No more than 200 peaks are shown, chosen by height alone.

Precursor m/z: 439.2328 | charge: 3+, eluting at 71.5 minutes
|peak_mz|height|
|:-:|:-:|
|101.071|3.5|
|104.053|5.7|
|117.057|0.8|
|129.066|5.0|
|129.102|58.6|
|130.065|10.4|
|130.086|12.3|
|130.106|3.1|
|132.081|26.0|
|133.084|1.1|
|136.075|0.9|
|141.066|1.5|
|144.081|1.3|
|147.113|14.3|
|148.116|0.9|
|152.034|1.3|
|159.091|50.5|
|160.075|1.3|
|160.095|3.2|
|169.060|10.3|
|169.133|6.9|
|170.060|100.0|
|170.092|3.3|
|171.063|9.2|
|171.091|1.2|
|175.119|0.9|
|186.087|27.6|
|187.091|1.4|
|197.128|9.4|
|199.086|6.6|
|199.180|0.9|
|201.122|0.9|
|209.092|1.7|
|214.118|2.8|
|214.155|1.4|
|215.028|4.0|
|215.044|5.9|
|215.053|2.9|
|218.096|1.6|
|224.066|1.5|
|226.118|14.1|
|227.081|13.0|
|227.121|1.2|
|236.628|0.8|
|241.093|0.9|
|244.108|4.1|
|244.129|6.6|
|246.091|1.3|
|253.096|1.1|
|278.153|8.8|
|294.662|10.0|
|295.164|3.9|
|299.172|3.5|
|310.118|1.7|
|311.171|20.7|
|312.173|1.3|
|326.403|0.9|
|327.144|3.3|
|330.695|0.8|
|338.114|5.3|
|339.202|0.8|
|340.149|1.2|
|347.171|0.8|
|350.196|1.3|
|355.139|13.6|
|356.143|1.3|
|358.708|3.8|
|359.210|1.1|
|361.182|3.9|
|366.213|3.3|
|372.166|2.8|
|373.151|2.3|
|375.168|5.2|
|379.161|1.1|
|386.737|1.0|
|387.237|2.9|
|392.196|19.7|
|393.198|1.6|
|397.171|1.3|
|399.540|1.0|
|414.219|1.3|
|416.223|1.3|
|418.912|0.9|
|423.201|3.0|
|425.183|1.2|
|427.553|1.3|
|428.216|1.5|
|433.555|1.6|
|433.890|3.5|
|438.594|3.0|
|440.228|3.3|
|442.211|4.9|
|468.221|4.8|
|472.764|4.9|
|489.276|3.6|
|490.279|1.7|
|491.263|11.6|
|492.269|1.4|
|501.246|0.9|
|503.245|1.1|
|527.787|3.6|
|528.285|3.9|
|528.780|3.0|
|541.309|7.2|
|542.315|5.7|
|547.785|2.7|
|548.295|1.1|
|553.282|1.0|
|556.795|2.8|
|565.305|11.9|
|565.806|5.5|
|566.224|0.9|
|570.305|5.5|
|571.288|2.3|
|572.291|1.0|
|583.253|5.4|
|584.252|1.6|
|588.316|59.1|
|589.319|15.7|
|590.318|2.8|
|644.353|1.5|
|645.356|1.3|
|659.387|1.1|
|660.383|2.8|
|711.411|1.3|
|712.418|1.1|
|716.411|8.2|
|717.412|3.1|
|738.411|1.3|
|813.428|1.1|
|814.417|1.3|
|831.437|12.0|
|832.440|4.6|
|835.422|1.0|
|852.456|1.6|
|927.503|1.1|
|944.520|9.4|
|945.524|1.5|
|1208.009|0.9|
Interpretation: WGQLDKPVNMK (0.99)
Modifications: none
Elemental formula: C59H94N16O16S
Calculated monoisotopic mass: 1314.6754 Da
Backbone bonds with an ion: 10 of 10
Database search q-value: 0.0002
Neutral mass: 1314.677 Da
Peak labels: 147.113 (y1); 278.153 (y2); 392.196 (y3); 491.263 (y4); 588.316 (y5); 294.662 (y5^2); 716.411 (y6); 358.708 (y6^2); 831.437 (y7); 416.223 (y7^2); 944.520 (y8); 472.764 (y8^2); 565.305 (y10^2); 244.108 (b2); 372.166 (b3); 129.102 (y1-H2O); 130.086 (y1-NH3); 375.168 (y3-NH3); 571.288 (y5-NH3); 350.196 (y6-NH3^2); 813.428 (y7-H2O); 814.417 (y7-NH3); 927.503 (y8-NH3); 527.787 (y9-H2O^2); 528.285 (y9-NH3^2); 556.795 (y10-NH3^2); 355.139 (b3-NH3); 468.221 (b4-NH3); 583.253 (b5-NH3); 433.555 (p-NH3^3); 169.133 (internal PV-CO); 186.087 (internal GQ); 197.128 (internal PV); 214.118 (internal VN); 218.096 (internal NM-CO); 244.129 (internal DK); 246.091 (internal NM); 299.172 (internal GQL); 311.171 (internal PVN); 442.211 (internal PVNM); 101.071 (immonium Q); 104.053 (immonium M); 159.091 (immonium W); 130.106 (y1-H2O isotope); 148.116 (y1 isotope); 160.095 (immonium W isotope); 187.091 (internal GQ isotope); 295.164 (y5^2 isotope); 312.173 (internal PVN isotope); 356.143 (b3-NH3 isotope); 359.210 (y6^2 isotope); 393.198 (y3 isotope); 492.269 (y4 isotope); 565.806 (y10^2 isotope); 572.291 (y5-NH3 isotope); 584.252 (b5-NH3 isotope); 589.319 (y5 isotope); 590.318 (y5 2nd isotope); 717.412 (y6 isotope); 832.440 (y7 isotope); 945.524 (y8 isotope)

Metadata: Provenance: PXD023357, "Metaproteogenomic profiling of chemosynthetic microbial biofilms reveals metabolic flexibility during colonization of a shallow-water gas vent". Experimental condition: organism: microbial mat metagenome (Epsilon- and Gammaproteobacteria); material: filamentous microbial biofilm; setting: shallow-water marine gas vent, about 3 m depth; extract: total protein, Laemmli buffer and urea, in-gel trypsin digest; method: label-free nanoLC-MS/MS, C18, Q Exactive HF, data-dependent acquisition. Cleaved with trypsin.